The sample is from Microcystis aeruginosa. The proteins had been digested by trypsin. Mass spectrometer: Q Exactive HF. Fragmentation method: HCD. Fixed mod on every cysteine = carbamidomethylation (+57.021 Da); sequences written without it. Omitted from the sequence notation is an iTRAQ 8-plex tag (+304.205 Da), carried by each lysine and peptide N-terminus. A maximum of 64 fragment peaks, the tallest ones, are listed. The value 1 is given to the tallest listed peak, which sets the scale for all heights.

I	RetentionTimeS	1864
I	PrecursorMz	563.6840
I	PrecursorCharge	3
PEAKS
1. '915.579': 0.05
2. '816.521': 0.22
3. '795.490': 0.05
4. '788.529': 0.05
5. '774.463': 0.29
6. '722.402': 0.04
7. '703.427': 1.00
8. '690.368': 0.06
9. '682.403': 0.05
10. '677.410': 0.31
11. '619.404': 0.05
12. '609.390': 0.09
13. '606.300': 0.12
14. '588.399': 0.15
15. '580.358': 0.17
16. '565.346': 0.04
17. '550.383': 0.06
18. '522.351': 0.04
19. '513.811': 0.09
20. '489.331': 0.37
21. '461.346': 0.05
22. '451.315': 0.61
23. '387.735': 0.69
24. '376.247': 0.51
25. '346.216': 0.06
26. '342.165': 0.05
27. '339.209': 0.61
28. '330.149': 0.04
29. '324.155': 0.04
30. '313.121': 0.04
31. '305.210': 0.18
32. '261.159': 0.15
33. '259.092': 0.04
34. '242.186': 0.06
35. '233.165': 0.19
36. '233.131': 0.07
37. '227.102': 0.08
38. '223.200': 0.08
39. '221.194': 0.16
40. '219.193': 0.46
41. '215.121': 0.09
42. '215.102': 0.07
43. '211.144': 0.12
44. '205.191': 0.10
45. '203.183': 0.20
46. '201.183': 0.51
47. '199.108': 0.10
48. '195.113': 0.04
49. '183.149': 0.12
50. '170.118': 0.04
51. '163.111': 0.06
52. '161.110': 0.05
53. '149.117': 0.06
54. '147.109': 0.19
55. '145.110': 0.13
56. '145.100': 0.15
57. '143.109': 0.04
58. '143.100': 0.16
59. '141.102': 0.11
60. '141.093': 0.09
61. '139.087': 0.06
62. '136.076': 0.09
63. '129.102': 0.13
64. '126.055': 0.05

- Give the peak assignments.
  451.315 -> y(1) | 580.358 -> y(2) | 677.410 -> y(3) | 339.209 -> y(3)++ | 774.463 -> y(4) | 387.735 -> y(4)++ | 376.247 -> b(1) | 489.331 -> b(2) | 588.399 -> b(3) | 703.427 -> b(4) | 915.579 -> b(6) | 195.113 -> PP internal | 199.108 -> PE-CO internal | 215.102 -> VD internal | 227.102 -> PE internal | 324.155 -> PPE internal | 305.210 -> cleaved tag

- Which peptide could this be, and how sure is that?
  ALVDLVPPEK
Estimated confidence: 0.99
Also possible: nothing close

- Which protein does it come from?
  ornithine cyclodeaminase (MAE_40150, B0JQW8), residues 52 to 61.

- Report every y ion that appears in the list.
  y1, y2, y3 and y4.